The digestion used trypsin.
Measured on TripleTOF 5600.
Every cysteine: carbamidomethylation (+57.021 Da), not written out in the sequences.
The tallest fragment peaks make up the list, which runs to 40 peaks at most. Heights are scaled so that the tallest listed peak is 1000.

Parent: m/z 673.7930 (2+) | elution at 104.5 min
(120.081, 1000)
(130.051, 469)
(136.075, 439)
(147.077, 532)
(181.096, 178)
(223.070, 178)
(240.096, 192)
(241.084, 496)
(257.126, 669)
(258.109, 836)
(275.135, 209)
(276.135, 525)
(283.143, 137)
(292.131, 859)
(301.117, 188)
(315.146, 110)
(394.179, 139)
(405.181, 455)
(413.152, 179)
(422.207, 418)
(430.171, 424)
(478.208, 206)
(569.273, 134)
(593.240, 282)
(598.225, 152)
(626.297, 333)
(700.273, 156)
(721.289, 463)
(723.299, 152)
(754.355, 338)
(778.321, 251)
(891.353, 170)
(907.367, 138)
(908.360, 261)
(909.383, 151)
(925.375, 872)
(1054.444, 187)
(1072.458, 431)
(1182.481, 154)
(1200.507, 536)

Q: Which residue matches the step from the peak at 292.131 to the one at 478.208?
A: The step is 186.077; tryptophan (W) has residue mass 186.079 and matches it.

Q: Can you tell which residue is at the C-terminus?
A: Q = glutamine.

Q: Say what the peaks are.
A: {"147.077": "y1+", "275.135": "y2+", "422.207": "y3+", "569.273": "y4+", "626.297": "y5+", "754.355": "y6+", "292.131": "b2+", "478.208": "b3+", "593.240": "b4+", "721.289": "b5+", "778.321": "b6+", "925.375": "b7+", "1072.458": "b8+", "1200.507": "b9+", "130.051": "y1-NH3+", "257.126": "y2-H2O+", "258.109": "y2-NH3+", "405.181": "y3-NH3+", "907.367": "b7-H2O+", "908.360": "b7-NH3+", "1054.444": "b8-H2O+", "1182.481": "b9-H2O+", "276.135": "internal-FQ", "301.117": "internal-DQG", "315.146": "internal-QW", "430.171": "internal-QWD", "120.081": "imm(F)", "136.075": "imm(Y)"}

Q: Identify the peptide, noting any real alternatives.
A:
1) YQWDQGFFQQ (very high)